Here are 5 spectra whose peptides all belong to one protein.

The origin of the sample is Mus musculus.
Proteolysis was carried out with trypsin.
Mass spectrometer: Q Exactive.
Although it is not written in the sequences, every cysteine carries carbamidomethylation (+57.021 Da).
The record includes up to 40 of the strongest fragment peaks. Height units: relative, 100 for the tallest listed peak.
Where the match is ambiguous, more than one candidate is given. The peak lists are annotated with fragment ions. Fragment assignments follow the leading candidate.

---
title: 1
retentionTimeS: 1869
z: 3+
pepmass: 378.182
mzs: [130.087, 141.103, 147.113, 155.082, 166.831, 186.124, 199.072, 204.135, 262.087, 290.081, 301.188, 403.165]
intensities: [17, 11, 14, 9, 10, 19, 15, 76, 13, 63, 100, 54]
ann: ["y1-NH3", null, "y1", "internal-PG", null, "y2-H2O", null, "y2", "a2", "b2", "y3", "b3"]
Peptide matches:
* CEISENVPGK (prob. 0.99)

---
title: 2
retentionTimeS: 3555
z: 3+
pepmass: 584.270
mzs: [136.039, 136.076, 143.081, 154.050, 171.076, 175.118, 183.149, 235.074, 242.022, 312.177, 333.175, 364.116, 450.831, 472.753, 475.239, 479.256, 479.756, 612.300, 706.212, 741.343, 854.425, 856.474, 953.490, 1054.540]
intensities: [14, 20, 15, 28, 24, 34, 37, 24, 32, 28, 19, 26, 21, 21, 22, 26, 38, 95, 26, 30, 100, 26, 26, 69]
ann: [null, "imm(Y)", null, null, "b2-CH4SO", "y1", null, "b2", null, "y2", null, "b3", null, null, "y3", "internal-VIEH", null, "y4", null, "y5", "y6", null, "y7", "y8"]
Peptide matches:
* SM[+15.9949]EWFTVIEHYHR (prob. 0.99)

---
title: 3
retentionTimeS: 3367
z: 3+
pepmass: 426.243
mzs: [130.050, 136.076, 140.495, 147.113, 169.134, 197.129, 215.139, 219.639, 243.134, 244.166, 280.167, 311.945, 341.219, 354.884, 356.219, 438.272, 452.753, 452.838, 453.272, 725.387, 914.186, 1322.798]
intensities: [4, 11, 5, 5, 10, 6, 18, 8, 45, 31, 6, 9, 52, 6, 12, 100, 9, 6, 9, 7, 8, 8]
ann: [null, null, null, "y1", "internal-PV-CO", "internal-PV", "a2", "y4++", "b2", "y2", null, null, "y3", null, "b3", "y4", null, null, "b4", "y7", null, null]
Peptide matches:
* LEIPVTGEPPPK (prob. 0.99)

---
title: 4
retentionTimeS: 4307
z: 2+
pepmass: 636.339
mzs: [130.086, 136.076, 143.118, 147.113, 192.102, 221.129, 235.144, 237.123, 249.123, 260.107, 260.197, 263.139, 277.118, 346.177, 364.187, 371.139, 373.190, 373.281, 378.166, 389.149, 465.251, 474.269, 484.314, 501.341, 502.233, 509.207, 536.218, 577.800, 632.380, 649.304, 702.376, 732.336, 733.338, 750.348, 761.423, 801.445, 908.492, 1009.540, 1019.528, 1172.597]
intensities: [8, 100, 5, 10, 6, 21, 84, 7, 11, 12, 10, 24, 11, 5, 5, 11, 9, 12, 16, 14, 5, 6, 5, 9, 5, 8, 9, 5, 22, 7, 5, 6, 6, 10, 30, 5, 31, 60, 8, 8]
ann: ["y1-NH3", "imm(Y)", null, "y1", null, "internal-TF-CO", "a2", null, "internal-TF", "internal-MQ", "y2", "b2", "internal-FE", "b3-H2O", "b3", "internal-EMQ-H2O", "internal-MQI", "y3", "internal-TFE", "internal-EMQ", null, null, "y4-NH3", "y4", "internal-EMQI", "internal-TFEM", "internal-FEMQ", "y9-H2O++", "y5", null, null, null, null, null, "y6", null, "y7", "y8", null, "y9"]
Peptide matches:
* VYTFEMQIIK (prob. 0.99)

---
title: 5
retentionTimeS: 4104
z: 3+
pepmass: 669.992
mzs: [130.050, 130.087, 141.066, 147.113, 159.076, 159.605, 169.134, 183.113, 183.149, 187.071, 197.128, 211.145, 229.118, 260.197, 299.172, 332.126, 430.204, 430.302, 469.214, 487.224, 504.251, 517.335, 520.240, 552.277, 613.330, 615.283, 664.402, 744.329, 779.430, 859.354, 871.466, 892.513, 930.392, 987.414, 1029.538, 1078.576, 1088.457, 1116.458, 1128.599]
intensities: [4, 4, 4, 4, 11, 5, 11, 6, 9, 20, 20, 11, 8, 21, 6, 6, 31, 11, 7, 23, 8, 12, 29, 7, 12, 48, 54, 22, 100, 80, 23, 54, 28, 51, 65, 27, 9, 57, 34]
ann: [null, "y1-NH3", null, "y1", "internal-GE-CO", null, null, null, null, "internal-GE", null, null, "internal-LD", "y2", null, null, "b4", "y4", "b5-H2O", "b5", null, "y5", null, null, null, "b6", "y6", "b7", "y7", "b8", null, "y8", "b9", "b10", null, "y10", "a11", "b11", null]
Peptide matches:
* RSGEGQEDAGELDFSGLLK (prob. 0.99)

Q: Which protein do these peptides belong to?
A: Myosin-binding protein C, slow-type (Mybpc1, A0A571BEN1).

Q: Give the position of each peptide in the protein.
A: VYTFEMQIIK (109-118), RSGEGQEDAGELDFSGLLK (164-182), CEISENVPGK (441-450), LEIPVTGEPPPK (532-543), SMEWFTVIEHYHR (944-956).

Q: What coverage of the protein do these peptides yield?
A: Coverage 6% (64/1139 residues).